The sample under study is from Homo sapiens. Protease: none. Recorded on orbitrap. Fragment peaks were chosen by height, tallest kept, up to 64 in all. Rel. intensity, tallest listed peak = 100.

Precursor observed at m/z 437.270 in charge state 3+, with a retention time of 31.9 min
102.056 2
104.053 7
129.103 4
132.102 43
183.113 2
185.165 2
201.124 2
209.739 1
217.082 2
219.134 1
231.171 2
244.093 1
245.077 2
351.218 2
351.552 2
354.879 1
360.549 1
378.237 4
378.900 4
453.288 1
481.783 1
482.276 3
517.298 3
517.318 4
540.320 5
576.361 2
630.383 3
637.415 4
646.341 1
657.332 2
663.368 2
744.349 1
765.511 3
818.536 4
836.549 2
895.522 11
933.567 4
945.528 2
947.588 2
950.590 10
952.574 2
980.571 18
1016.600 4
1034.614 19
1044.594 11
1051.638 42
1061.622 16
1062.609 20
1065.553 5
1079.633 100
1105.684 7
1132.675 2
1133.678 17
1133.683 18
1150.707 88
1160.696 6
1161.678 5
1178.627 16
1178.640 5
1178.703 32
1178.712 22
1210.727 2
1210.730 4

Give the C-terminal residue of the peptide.
Leucine or isoleucine, symbol L/I.

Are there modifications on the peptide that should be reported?
No, none to report.

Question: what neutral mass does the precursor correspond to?
The calculation (m/z − 1.00728) × 3 returns 1308.788 Da.

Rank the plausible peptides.
VPRKGVKANEVL
Posterior probability: 99%

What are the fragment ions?
102.056 [imm. E], 132.102 [y1], 231.171 [y2], 244.093 [internal-NE], 540.320 [b10++], 637.415 [b6], 765.511 [b7], 818.536 [b8-H2O], 836.549 [b8], 933.567 [b9-NH3], 950.590 [b9], 1051.638 [a10], 1061.622 [b10-H2O], 1062.609 [b10-NH3], 1079.633 [b10], 1150.707 [a11], 1160.696 [b11-H2O], 1161.678 [b11-NH3], 1178.703 [b11], 1210.727 [y11]

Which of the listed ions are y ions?
y1, y2 and y11.